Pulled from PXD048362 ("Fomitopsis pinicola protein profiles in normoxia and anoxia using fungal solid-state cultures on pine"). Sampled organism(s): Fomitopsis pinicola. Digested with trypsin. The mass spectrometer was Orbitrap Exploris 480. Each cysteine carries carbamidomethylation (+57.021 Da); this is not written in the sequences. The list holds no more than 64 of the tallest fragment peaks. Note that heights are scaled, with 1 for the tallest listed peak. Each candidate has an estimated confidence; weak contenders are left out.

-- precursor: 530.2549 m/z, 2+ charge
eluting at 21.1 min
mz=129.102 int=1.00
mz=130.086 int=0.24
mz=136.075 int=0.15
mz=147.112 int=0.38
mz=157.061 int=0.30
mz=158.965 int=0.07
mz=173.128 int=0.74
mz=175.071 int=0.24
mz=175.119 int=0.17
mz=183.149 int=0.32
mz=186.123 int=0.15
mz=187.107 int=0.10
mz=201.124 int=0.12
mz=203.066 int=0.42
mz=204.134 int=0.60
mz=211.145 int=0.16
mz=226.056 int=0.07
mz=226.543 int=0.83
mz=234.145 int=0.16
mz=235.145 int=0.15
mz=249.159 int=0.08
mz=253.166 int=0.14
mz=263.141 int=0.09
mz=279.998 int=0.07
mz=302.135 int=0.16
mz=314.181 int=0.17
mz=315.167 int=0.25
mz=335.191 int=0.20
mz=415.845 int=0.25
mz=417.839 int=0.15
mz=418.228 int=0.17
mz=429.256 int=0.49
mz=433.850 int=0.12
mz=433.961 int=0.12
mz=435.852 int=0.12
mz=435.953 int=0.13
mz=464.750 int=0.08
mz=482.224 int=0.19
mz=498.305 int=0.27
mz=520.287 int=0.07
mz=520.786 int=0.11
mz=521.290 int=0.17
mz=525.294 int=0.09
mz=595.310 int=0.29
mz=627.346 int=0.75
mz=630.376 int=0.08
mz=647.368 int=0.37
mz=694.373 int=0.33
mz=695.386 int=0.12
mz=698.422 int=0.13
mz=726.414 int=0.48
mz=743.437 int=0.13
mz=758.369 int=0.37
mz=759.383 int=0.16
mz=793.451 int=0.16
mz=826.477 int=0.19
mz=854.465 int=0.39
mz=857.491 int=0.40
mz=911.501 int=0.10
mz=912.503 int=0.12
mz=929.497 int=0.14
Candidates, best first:
1. SDVYIM(+15.99)STK (confidence 99%)
PTMs: oxidation on M6
Theoretical neutral mass: 1058.4954 Da
Mass error: -0.2 ppm
Share of listed intensity explained: 28%
Backbone bonds with an ion: 6 of 8
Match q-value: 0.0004
Source protein: FAD/NAD-binding domain-containing protein (FOMPIDRAFT_143501, S8F254)
Location: 421-429
Stretches of unproven order: S1-D2, S7-T8
Fragment annotation: {"y_1-H2O": 129.102, "y_1-NH3": 130.086, "Imm-Y": 136.075, "y_1": 147.112, "a_2": 175.071, "b_2": 203.066, "b_3": 302.135, "y_3": 335.191, "y_4-CH4SO": 418.228, "y_4": 482.224, "y_5": 595.310, "y_6-CH4SO": 694.373, "y_6": 758.369}